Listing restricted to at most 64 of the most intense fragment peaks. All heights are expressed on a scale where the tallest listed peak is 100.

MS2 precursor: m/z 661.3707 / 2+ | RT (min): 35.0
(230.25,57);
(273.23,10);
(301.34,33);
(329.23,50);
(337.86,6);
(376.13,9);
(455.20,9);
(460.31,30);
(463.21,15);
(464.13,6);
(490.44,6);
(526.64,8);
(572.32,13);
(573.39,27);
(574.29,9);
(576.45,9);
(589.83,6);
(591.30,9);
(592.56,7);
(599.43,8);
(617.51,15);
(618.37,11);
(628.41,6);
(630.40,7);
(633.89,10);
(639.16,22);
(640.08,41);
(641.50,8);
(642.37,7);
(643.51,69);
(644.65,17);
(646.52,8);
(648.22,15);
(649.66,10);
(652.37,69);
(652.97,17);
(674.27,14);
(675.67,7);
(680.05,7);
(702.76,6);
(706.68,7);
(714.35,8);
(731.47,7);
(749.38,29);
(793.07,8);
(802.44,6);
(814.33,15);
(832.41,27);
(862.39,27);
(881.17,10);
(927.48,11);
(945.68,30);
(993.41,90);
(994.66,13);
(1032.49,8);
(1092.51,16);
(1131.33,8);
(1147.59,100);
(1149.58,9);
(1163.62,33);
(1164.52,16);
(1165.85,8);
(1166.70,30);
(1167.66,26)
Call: (+229.16)-VMLTGTLSDR
Chance of being right: 99%
Modifications: a TMT 6/10/11-plex tag on the N-terminus; Chemical formula: C53[13C]4H101N14[15N]O18S; Error: -0.4 ppm; Explained intensity: 48%; Precursor neutral mass: 1320.727 Da
Peak identities: 301.34 is a1, 329.23 is b1, 460.31 is b2, 490.44 is y4, 573.39 is b3, 591.30 is y5, 630.40 is y6-H2O, 646.52 is a4, 648.22 is y6, 652.37 is precursor-H2O²⁺, 674.27 is b4, 731.47 is b5, 749.38 is y7, 832.41 is b6, 862.39 is y8, 927.48 is b7-H2O, 945.68 is b7, 993.41 is y9, 1032.49 is b8, 1147.59 is b9

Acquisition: Species listed for the study: Homo sapiens and Mus musculus. Sorted reticulocytes lysed in urea, reduced/alkylated, chloroform-methanol precipitated, Trypsin/LysC digested, TMT labeled, pooled, basic pH reversed-phase fractionated (12 fractions), nanoLC on Accucore C18, Orbitrap Lumos/Ascend with FAIMS in SPS-MS3 mode. Sample conditions: material: sorted blood reticulocytes; method: TMT multiplexed, SPS-MS3 with FAIMS; fraction: BPRP fraction 01. Enzyme: trypsin. Tandem mass spectra were obtained by CID. Expect fragment mass errors of up to 0.5 m/z.